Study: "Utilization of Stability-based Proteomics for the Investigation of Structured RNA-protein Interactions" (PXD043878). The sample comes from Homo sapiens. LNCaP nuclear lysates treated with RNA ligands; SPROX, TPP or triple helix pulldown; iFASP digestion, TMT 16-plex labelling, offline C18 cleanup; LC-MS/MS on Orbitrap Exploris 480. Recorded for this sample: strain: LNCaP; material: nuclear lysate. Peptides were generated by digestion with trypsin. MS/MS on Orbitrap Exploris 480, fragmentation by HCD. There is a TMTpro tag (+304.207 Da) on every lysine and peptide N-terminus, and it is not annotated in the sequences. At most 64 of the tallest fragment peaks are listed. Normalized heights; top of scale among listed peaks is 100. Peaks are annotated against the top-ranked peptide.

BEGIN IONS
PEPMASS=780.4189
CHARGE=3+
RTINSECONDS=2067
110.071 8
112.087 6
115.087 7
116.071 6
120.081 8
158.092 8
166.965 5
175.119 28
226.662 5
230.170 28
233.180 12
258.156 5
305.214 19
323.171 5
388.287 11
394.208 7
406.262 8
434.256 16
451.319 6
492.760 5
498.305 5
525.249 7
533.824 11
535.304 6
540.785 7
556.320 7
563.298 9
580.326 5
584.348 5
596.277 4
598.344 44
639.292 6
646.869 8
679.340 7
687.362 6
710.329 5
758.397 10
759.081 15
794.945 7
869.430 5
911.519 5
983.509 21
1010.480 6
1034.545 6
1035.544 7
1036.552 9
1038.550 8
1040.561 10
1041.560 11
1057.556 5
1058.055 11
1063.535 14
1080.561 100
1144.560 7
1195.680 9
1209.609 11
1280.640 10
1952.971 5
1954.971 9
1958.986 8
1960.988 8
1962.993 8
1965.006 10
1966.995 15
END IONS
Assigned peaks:
  175.119 y1
  1144.560 y10
  434.256 b1
  563.298 b2
  498.305 b3 2+
  533.824 b4 2+
  1195.680 b5
  598.344 b5 2+
  646.869 b6 2+
  794.945 b9 2+
  158.092 y1-NH3
  687.362 y6-CH4SO
  758.397 y7-CH4SO
  983.509 y9-CH4SO
  1080.561 y10-CH4SO
  1209.609 y11-CH4SO
  1280.640 y12-CH4SO
  406.262 a1
  535.304 a2
  759.081 precursor-CH4SO 3+
  323.171 int PPQ
  394.208 int PPQA
  112.087 R-NH3 immonium
  305.214 cleaved tag
Likeliest peptide: EEKAEPPQAM(ox)NALMR
Estimated confidence: 0.70
Not ruled out: EEKAEPPQAMNALM(ox)R (0.25)
Protein match: Interleukin enhancer-binding factor 3 (ILF3, Q12906); Residues: 394-408